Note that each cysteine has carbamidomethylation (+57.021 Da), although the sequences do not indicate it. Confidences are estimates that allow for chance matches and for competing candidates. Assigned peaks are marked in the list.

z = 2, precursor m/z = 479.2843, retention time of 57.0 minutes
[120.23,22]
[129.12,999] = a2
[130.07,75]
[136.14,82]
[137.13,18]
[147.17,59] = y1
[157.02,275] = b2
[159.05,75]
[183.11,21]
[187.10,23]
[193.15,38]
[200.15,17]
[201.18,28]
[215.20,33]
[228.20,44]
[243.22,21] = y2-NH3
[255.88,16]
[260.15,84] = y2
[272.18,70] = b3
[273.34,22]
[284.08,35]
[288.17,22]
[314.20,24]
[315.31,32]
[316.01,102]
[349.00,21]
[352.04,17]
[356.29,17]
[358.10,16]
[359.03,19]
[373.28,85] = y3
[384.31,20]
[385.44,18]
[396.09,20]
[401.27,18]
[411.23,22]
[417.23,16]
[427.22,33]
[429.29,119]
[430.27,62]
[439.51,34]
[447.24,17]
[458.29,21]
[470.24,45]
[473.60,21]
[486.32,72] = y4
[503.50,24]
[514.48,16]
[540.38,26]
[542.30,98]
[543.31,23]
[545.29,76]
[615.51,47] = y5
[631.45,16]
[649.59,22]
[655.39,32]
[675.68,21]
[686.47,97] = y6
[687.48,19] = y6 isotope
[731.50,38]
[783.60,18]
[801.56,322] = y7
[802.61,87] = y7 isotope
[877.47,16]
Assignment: GVDAEILLK
Probability: 99%
Close rivals: none in contention
Modifications: none
Chemical formula: C43H76N10O14
Calculated mass: 956.5542 Da
Mass error: -0.2 ppm
Matched intensity: 57%
Cleavages seen: 7 of 8

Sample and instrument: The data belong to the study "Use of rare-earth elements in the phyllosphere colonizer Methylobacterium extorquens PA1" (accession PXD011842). Species sampled: Methylorubrum extorquens PA1. Sample details: strain: PA1; material: bacterial cells; setting: in planta (Arabidopsis thaliana phyllosphere). The peptides result from digestion with trypsin. Instrument used: Orbitrap Fusion. Fragmentation used: HCD. MS2 resolution: low (0.5 m/z tolerance).